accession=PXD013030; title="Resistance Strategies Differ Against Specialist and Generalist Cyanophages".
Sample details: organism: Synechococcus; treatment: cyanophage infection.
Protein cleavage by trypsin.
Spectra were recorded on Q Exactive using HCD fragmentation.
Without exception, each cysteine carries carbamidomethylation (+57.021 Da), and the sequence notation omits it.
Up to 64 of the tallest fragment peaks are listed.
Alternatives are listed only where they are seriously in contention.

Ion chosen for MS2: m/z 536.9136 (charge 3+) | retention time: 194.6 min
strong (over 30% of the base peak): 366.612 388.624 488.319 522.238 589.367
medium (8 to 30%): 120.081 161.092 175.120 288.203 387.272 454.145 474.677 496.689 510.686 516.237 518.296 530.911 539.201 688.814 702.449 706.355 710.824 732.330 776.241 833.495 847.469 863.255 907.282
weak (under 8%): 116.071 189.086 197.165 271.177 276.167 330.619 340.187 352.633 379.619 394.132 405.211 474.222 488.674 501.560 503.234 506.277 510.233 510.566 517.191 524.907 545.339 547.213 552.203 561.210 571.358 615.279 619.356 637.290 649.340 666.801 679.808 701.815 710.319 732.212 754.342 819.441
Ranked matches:
1. TSFTGEDMLTTVLR, carrying a calcium ion in place of two protons (+37.947 Da) at an undetermined site 90%
Observed mass: 1607.719 Da
Explained peaks:
m/z 120.081: immonium F
m/z 161.092: a2
m/z 175.120: y1
m/z 189.086: b2
m/z 271.177: y2-NH3
m/z 288.203: y2
m/z 387.272: y3
m/z 474.222: y12(3+)
m/z 488.319: y4
m/z 503.234: y13(3+)
m/z 530.911: precursor-H2O(3+)
m/z 571.358: y5-H2O
m/z 589.367: y5
m/z 637.290: y11(2+)
m/z 701.815: y12-H2O(2+)
m/z 702.449: y6
m/z 710.824: y12(2+)
m/z 754.342: y13(2+)
m/z 776.241: b7
m/z 833.495: y7
m/z 907.282: b8